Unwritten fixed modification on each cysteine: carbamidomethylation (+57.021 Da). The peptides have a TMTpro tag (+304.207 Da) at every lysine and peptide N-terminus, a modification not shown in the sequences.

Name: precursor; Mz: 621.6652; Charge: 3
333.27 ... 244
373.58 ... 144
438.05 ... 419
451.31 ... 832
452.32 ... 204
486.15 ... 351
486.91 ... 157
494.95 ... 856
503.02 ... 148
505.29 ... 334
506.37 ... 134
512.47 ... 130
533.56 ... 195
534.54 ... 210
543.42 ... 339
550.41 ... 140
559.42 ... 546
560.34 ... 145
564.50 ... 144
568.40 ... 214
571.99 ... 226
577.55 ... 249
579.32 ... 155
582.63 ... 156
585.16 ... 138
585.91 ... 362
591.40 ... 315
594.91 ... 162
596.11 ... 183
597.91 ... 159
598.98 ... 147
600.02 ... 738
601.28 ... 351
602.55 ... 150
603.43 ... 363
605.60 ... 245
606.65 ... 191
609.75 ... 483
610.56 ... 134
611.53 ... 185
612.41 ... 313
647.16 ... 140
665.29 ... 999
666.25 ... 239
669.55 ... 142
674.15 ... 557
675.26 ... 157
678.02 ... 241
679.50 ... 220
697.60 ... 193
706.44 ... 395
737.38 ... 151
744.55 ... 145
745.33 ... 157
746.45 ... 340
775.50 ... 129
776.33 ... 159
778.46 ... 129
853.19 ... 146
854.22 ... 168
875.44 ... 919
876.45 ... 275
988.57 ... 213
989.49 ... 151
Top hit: TVLQQNPIPMM(+15.99)DR (uncertain); alternatively TVLQQNPIPM(+15.99)MDR (uncertain)
The fragments leave the site open.
Source protein: Rod cGMP-specific 3',5'-cyclic phosphodiesterase subunit alpha (PDE6A, P16499)
Protein positions: 751-763
Protein's organism: Homo sapiens
Precursor neutral mass: 1861.974 Da
Fragment annotation for the leading candidate: y5 665.29; y7 875.44; b6++ 494.95; b8++ 600.02; y9++ 559.42; y7++ or b5++ 438.05; b4 746.45; b7++ 543.42; b2 505.29; y7 isotope 876.45; y5++ 333.27; y5 isotope 666.25; y4 568.40; b6 988.57; b2 isotope 506.37; y6 or b11-H2O++ 778.46

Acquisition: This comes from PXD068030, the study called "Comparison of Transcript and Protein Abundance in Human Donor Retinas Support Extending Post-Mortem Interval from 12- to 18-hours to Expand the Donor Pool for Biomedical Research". The specimen is from Homo sapiens. Sample conditions: material: retina (macular punch inferior to fovea); mixed in multiplex: post-mortem interval 12 h and 18 h, 7 donors; fraction: high pH fraction 24% acetonitrile. Proteolytic enzyme: trypsin. Setup: Orbitrap Eclipse, CID. Fragments were measured at unit resolution, so match them within 0.5 m/z.